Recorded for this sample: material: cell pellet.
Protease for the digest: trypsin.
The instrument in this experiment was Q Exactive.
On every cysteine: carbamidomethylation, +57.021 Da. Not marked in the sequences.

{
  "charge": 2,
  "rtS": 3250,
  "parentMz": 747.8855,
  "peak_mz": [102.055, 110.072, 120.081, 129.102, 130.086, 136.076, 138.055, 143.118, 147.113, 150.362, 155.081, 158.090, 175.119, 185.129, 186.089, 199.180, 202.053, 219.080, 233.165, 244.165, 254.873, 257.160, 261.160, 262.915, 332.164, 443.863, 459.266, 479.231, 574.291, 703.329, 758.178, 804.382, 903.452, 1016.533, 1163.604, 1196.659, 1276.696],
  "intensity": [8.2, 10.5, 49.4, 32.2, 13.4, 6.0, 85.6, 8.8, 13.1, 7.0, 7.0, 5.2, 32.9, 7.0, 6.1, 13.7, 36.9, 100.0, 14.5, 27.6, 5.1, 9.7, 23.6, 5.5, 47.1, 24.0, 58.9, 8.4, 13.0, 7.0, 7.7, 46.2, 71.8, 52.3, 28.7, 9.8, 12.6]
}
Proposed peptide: AM(ox)LFIVTEDGQVR, 99%
PTMs: oxidation on M2; Molecular formula: C65H107N17O21S; Monoisotopic mass: 1493.7548 Da; Precursor mass error: +1.1 ppm; Backbone bonds with an ion: 9 of 12; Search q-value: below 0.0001
Peak identities: [(175.119, "y1+"), (459.266, "y4+"), (574.291, "y5+"), (703.329, "y6+"), (804.382, "y7+"), (903.452, "y8+"), (1016.533, "y9+"), (1163.604, "y10+"), (1276.696, "y11+"), (219.080, "b2+"), (332.164, "b3+"), (479.231, "b4+"), (158.090, "y1-NH3+"), (257.160, "y2-NH3+"), (155.081, "b2-CH4SO+"), (186.089, "int. GQ"), (233.165, "int. LF-CO"), (261.160, "int. LF"), (102.055, "immonium E"), (120.081, "immonium F")]